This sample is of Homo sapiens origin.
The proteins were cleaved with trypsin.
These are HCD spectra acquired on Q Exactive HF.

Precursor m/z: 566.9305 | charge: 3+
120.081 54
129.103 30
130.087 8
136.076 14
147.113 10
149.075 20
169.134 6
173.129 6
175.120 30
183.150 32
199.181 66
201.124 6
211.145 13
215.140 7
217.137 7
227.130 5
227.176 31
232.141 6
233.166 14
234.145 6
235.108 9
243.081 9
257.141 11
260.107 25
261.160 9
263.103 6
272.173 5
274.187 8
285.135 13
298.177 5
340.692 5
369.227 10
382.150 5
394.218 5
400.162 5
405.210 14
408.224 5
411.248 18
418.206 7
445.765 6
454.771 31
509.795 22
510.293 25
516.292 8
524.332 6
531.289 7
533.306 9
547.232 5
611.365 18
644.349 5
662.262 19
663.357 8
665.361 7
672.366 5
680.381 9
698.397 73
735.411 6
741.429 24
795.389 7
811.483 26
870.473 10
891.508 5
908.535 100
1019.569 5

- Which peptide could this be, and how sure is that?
  HFDFDLEDFKGNSK
Match probability: 0.99
Next best: nothing close

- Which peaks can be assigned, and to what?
  120.081: F immonium; 129.103: y1-H2O; 130.087: y1-NH3; 147.113: y1; 234.145: y2; 257.141: a2; 285.135: b2; 340.692: y6++; 382.150: b3-H2O; 400.162: b3; 405.210: y4; 533.306: y5; 547.232: b4; 662.262: b5; 680.381: y6

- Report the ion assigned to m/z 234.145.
  Peak at m/z 234.145, assigned y2: the last 2 residues (SK), charge 1+.